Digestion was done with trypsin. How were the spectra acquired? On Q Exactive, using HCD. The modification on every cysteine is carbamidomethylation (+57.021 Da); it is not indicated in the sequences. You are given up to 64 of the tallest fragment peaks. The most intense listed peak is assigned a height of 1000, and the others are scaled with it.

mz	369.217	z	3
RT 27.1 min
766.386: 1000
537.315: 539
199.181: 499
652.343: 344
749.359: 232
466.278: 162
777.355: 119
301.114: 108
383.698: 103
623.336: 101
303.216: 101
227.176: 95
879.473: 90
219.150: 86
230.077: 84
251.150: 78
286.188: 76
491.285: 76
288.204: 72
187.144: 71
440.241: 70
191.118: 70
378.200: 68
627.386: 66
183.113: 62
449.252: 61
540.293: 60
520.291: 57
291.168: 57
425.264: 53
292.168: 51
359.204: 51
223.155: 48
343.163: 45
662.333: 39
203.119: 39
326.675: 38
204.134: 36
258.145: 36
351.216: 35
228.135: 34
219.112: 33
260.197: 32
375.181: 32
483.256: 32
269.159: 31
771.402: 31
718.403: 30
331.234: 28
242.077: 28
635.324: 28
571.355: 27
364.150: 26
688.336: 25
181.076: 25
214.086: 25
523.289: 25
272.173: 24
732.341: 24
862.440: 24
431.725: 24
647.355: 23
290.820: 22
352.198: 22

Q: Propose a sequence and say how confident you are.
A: ILINDAYKR, probability 0.99

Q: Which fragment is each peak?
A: a2 at 199.181 | b2 at 227.176 | internal-IN at 228.135 | internal-ND at 230.077 | y4²⁺ at 269.159 | y2-NH3 at 286.188 | internal-YK at 292.168 | internal-NDA at 301.114 | y2 at 303.216 | y5²⁺ at 326.675 | internal-IND at 343.163 | y6-NH3²⁺ at 375.181 | y6²⁺ at 383.698 | y7-NH3²⁺ at 431.725 | y7²⁺ at 440.241 | y3-NH3 at 449.252 | y3 at 466.278 | y4-NH3 at 520.291 | y4 at 537.315 | b6-NH3 at 623.336 | y5-NH3 at 635.324 | y5 at 652.343 | y6-NH3 at 749.359 | y6 at 766.386 | y7-NH3 at 862.440 | y7 at 879.473

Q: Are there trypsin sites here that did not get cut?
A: 1 found, after K8.

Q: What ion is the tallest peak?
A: The ion observed at m/z 766.386 is y6. It represents the last 6 residues (NDAYKR), charge 1+.

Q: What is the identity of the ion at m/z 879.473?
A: m/z 879.473 = y7; the last 7 residues (INDAYKR), charge 1+.

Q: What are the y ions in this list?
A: y2, y3, y4, y5, y6 and y7.